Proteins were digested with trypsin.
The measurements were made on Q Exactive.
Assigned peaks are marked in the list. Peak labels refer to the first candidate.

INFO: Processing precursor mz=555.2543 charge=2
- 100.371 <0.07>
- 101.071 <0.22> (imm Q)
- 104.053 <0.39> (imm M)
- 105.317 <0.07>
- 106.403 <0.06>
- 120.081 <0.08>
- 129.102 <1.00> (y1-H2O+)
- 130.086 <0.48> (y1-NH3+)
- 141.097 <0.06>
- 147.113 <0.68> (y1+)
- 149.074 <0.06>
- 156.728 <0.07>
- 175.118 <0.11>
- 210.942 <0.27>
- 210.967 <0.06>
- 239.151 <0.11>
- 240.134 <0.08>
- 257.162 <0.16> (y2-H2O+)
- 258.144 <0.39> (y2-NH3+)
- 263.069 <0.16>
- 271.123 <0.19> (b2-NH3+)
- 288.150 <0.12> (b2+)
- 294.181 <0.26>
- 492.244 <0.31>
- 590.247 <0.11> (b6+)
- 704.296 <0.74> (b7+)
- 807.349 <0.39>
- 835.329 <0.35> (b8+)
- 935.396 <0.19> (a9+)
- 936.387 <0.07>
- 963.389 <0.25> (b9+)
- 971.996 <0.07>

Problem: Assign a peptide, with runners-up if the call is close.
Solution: MRGGMGNMQK, 0.99

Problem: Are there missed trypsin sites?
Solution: 1; cleavage was missed after R2.